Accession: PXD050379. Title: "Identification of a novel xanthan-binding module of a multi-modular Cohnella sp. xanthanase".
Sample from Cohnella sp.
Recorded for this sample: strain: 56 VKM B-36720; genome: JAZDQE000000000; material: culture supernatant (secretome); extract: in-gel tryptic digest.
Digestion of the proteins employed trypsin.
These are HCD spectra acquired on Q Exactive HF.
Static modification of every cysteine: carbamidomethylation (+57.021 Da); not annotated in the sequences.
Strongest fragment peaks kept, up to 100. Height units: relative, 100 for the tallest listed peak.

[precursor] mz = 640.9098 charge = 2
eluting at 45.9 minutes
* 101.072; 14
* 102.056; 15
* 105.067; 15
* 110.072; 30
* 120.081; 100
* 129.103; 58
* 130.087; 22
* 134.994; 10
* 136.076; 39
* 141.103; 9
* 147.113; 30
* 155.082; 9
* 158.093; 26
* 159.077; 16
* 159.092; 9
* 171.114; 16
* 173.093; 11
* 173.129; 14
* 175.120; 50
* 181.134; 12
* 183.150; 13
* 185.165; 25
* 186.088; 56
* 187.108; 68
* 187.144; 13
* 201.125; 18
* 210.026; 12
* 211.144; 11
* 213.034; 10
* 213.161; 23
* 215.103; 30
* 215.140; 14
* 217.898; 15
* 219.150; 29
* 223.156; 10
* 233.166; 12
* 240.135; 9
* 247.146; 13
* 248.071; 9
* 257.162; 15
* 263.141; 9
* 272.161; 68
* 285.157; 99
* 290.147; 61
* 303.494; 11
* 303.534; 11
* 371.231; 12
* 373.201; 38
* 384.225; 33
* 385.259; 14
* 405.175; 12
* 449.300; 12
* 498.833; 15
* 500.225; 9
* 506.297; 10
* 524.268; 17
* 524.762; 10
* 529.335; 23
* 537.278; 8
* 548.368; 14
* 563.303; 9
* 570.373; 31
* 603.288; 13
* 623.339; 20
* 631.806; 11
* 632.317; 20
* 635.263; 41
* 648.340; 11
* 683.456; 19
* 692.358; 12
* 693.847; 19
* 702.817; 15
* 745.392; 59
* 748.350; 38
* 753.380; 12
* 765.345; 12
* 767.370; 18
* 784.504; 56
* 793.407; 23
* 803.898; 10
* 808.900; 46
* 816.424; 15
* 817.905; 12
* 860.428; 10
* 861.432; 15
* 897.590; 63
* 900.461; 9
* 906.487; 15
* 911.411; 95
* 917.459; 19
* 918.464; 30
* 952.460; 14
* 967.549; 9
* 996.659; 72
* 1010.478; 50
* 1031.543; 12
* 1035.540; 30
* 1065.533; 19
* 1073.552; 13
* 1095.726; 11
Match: NAVVLTIGKPLR (confidence 99%)
Elemental formula: C58H105N17O15
Calculated monoisotopic mass: 1279.7976 Da
Precursor error: +5.8 ppm
Intensity explained: 27%
Backbone bonds with an ion: 8 of 11
From protein: DUF624 domain-containing protein (KB449_08105, A0ABT6TDP1)
Location: 169-180
Stretches of unproven order: N1-A2, G8-K9, P10-L11
Ions assigned:
- 285.157: b_3
- 996.659: y_9
- 272.161: internal TIG
- 897.590: y_8
- 186.088: b_2
- 784.504: y_7
- 175.120: y_1
- 384.225: b_4
- 570.373: y_5
- 158.093: a_2
- 683.456: y_6
- 257.162: a_3
- 498.833: y_9++
- 385.259: y_3
- 548.368: y_10++
- 449.300: y_8++
- 1095.726: y_10